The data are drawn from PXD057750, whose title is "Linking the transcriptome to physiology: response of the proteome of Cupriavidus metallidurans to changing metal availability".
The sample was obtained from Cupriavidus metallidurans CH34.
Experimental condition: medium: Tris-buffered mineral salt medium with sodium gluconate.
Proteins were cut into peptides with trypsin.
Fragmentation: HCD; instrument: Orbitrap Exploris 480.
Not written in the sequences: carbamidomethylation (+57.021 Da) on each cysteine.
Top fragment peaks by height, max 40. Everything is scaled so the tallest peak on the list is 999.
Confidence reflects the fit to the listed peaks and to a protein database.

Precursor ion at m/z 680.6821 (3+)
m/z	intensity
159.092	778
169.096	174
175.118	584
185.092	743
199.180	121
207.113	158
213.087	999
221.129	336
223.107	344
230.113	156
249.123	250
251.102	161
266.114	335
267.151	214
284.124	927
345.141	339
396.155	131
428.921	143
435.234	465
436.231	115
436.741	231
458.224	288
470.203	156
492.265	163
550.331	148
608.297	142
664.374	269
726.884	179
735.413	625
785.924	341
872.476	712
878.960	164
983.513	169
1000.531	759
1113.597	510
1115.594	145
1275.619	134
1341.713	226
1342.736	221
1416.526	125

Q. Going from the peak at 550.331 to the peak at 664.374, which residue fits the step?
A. Observed 114.043, residue mass 114.043, matched to asparagine (N).

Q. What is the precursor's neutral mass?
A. 2039.024 Da [(m/z − 1.00728) × 3].

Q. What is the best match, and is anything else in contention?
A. DPAWTQDIIQHANYIVR (prob. 99%)

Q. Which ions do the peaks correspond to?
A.
| m/z | ion |
|---|---|
| 159.092 | Imm-W |
| 169.096 | int(PA) |
| 175.118 | y1+ |
| 185.092 | a2+ |
| 213.087 | b2+ |
| 230.113 | int(TQ) |
| 266.114 | b3-H2O+ |
| 284.124 | b3+ |
| 345.141 | int(TQD) |
| 436.741 | y7++ |
| 458.224 | int(TQDI) |
| 470.203 | b4+ |
| 550.331 | y4+ |
| 664.374 | y5+ |
| 726.884 | y12-NH3++ |
| 735.413 | y6+ |
| 785.924 | y13++ |
| 872.476 | y7+ |
| 878.960 | y14++ |
| 983.513 | y8-NH3+ |
| 1000.531 | y8+ |
| 1113.597 | y9+ |
| 1341.713 | y11+ |

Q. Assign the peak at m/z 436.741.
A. The peak at m/z 436.741 is y7++: the last 7 residues (HANYIVR), charge 2+.

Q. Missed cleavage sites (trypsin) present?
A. No missed sites.

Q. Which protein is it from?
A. Pyridoxal-dependent decarboxylase (Rmet_0460, Q1LR80), residues 362 to 378.

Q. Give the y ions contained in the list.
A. y1, y4, y5, y6, y7, y8, y9, y11, y13 and y14.